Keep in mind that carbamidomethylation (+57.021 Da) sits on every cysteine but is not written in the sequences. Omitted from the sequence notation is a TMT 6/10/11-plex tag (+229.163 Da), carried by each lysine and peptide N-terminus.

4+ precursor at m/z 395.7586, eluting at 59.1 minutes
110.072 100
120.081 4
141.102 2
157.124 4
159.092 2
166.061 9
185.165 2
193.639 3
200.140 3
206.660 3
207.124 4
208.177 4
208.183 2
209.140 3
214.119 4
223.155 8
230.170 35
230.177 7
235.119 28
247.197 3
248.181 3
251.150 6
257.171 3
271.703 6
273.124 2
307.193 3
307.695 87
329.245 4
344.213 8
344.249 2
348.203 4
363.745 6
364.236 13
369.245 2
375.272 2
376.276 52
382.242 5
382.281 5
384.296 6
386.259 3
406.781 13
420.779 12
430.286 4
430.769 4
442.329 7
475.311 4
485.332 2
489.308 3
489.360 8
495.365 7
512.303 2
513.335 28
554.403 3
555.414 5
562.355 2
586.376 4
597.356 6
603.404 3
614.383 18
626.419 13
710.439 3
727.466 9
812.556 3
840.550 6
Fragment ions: immonium H at 110.072 | b3(2+) at 307.695 | y1 at 376.276 | whole tag at 230.170 | b3 at 614.383 | b4(2+) at 364.236 | b5(2+) at 420.779 | b4 at 727.466 | y2 at 489.360 | internal IH-CO at 223.155 | b3-NH3 at 597.356 | internal IH at 251.150 | b5 at 840.550 | b6(2+) at 489.308 | y3 at 603.404 | b4-NH3 at 710.439 | b1(2+) at 193.639 | a5 at 812.556
Interpretation: RIDIIHNLK, secure
Chemical formula: C66[13C]8H128N18[15N]2O17; Calculated monoisotopic mass: 1578.9975 Da; Mass error: +4.9 ppm; Bond coverage: 7 of 8; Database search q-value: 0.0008; Organism: Homo sapiens; Neutral mass: 1579.005 Da; Residues the ladder does not order: I2-D3

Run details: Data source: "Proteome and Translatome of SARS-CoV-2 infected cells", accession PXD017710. Biological source: Homo sapiens. The sample: run type: fraction series; material: cells; fraction: 7. The digesting enzyme was trypsin. Spectra were recorded on Q Exactive HF using HCD fragmentation.